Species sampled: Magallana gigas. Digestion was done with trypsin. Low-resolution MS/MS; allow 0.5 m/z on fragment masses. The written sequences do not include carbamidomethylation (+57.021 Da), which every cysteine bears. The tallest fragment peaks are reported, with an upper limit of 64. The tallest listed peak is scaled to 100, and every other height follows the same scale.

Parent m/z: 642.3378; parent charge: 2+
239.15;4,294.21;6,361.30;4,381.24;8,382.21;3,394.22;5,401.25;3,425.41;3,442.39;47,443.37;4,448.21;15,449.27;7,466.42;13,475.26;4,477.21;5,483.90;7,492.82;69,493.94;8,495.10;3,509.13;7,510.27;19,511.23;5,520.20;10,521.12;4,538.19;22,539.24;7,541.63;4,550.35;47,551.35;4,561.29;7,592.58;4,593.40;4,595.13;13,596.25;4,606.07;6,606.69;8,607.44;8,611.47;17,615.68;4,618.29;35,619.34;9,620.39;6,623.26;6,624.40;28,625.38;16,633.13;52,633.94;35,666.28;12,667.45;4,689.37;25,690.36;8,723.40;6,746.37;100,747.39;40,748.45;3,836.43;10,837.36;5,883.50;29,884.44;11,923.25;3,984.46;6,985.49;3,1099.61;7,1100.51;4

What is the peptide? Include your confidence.
ALDTHGAGLSSVR 99%

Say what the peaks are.
y3 at 361.30 | y4 at 448.21 | y5 at 561.29 | y6 at 618.29 | y7 at 689.37 | y8 at 746.37 | y9 at 883.50 | y9++ at 442.39 | y10 at 984.46 | y10++ at 492.82 | y11 at 1099.61 | y11++ at 550.35 | b4 at 401.25 | b5 at 538.19 | b6 at 595.13 | b7 at 666.28 | b8 at 723.40 | b9 at 836.43 | b5-H2O at 520.20 | a5 at 510.27 | precursor-H2O++ at 633.13 | b5-H2O isotope at 521.12 | b5 isotope at 539.24 | b6 isotope at 596.25 | y6 isotope at 619.34 | b7 isotope at 667.45 | y7 isotope at 690.36 | y8 isotope at 747.39 | b9 isotope at 837.36 | y9 isotope at 884.44 | y10 isotope at 985.49 | y11 isotope at 1100.51